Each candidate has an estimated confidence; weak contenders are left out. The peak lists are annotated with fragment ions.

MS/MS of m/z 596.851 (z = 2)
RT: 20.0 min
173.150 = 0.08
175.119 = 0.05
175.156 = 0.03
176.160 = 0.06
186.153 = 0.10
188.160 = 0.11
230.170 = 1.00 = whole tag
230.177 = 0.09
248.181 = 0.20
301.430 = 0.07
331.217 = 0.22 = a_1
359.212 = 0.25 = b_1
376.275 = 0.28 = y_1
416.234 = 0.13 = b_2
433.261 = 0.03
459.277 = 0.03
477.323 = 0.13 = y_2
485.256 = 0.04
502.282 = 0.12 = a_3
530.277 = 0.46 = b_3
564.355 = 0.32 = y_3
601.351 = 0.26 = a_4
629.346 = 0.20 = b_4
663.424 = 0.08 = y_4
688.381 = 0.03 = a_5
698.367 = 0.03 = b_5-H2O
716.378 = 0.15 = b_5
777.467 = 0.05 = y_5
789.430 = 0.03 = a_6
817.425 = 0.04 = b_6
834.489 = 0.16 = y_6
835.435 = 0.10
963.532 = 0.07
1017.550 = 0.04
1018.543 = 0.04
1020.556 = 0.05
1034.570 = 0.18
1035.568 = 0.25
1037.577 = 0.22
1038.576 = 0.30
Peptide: (tmt)-EGNVSTK(tmt), 0.99
Modified residues: a TMT 6/10/11-plex tag on the N-terminus and a TMT 6/10/11-plex tag on K7
Chemical formula: C45[13C]8H91N11[15N]2O17
Calculated monoisotopic mass: 1191.6865 Da
Cleavages seen: 6 of 6
Taxon: Mus musculus

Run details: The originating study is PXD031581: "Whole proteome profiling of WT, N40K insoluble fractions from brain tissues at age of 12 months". The sample was prepared from Mus musculus. The sample: run type: fraction series; material: hippocampus; time: 12 months of age; extract: RIPA-insoluble fraction (8 M urea, 2% SDS); tmt mix: wild type and N40K transgenic; fraction: 32. Proteins were cut into peptides with trypsin. Spectra were recorded on Q Exactive HF using HCD fragmentation.